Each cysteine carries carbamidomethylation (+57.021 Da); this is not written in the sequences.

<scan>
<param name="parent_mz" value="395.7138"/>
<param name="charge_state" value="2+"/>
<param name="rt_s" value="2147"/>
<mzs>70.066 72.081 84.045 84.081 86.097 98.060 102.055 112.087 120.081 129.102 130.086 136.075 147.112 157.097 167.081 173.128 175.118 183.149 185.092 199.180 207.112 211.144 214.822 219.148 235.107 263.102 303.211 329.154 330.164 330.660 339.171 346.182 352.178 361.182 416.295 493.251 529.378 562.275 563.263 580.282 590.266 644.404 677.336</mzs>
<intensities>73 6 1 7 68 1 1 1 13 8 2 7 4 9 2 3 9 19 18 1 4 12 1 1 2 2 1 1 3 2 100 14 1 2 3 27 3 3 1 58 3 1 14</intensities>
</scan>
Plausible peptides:
* LPSFGNR (firm)
Elemental formula: C35H55N11O10 | Calculated monoisotopic mass: 789.4133 Da | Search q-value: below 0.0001 | Taxon: Nasonia vitripennis | Precursor neutral mass: 789.413 Da | Order not shown by the fragments: G5-N6
Identified fragments: P immonium 70.066, L/I immonium 86.097, R-NH3 immonium 112.087, F immonium 120.081, PS-CO internal 157.097, PS-H2O internal 167.081, y1+ 175.118, a2+ 183.149, PS internal 185.092, SF-CO internal 207.112, b2+ 211.144, SF internal 235.107, y3-NH3+ 329.154, y6-H2O++ 330.164, y6-NH3++ 330.660, y6++ 339.171, y3+ 346.182, y4+ 493.251, y5-H2O+ 562.275, y5+ 580.282, y6+ 677.336

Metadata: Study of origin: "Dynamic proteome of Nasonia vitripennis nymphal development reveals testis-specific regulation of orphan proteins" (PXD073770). Species of origin: Nasonia vitripennis. The peptides result from digestion with trypsin. Instrument used: Q Exactive HF.